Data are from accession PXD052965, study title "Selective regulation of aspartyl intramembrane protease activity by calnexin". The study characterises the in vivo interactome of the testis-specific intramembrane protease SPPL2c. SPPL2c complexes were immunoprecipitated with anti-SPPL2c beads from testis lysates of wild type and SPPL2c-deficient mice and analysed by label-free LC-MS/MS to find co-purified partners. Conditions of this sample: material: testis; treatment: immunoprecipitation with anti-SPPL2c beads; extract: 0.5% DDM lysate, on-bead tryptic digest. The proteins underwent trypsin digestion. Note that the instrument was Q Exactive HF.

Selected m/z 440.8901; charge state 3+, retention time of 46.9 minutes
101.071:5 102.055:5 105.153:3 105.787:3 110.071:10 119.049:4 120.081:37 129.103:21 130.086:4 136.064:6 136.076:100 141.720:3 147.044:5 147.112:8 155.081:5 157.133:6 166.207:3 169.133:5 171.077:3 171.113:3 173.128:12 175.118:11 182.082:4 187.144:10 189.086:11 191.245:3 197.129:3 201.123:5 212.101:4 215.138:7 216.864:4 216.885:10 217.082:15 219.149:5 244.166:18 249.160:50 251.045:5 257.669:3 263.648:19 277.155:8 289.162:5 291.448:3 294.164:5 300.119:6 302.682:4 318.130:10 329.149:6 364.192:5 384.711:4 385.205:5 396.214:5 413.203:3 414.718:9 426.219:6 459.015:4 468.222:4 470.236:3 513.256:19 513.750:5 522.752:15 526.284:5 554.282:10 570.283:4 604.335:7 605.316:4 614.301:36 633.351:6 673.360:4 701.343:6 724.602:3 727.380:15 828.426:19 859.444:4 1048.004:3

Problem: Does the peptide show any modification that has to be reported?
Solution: No reportable modification.

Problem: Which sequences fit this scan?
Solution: YLSETLTSHNR (near certain, 99%)

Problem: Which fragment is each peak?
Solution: imm E = 102.055, imm H = 110.071, imm Y = 136.076, internal-TS-H2O = 171.077, internal-LS-CO = 173.128, y_1 = 175.118, internal-TL-CO = 187.144, internal-TS = 189.086, internal-TL-H2O = 197.129, internal-LS = 201.123, internal-TL = 215.138, internal-SE = 217.082, a_2 = 249.160, b_2 = 277.155, y_2 = 289.162, internal-SET-H2O = 300.119, internal-SET = 318.130, b_3 = 364.192, y_7++ = 414.718, y_3 = 426.219, y_8-H2O++ = 470.236, y_4 = 513.256, y_9-H2O++ = 513.750, y_9++ = 522.752, y_10-H2O++ = 570.283, y_5 = 614.301, y_6 = 727.380, y_7 = 828.426

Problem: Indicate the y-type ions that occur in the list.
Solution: y1, y2, y3, y4, y5, y6, y7 and y9.

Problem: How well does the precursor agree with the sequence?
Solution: Calculated m/z 440.8896 implies an error of +1.1 ppm.

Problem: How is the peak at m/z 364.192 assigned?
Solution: Peak m/z 364.192 -> b_3: the first 3 residues (YLS), charge 1+.